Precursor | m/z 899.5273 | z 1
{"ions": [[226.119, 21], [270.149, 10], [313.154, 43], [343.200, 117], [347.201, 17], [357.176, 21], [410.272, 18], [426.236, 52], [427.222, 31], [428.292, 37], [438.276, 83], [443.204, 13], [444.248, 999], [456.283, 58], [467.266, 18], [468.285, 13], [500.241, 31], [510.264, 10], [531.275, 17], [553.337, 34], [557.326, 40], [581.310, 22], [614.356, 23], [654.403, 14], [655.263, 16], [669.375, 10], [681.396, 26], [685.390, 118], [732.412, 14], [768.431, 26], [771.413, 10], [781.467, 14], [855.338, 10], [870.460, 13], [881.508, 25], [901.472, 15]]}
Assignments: y4+ at 444.25, y5+ at 557.33, y6+ at 614.36, y7+ at 685.39, b4+ at 343.20, b5+ at 456.28, b6+ at 553.34, b7+ at 681.40, b8+ at 768.43, y4-H2O+ at 426.24, y4-NH3+ at 427.22, b5-H2O+ at 438.28, a5+ at 428.29, precursor-H2O+ at 881.51, internal PQ at 226.12, internal PQS at 313.15
Candidates, best first: {"TIAGIPQSI": "99%"}
PTMs: none
Calculated mass: 898.5124 Da
Explained intensity: 85%
Species: Homo sapiens
Measured neutral mass: 898.520 Da
Order taken from the database: T1-I2

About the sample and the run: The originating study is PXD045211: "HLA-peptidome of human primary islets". The material is from Homo sapiens. Sample preparation did not include digestion with a protease. The experiment used timsTOF SCP as its mass spectrometer.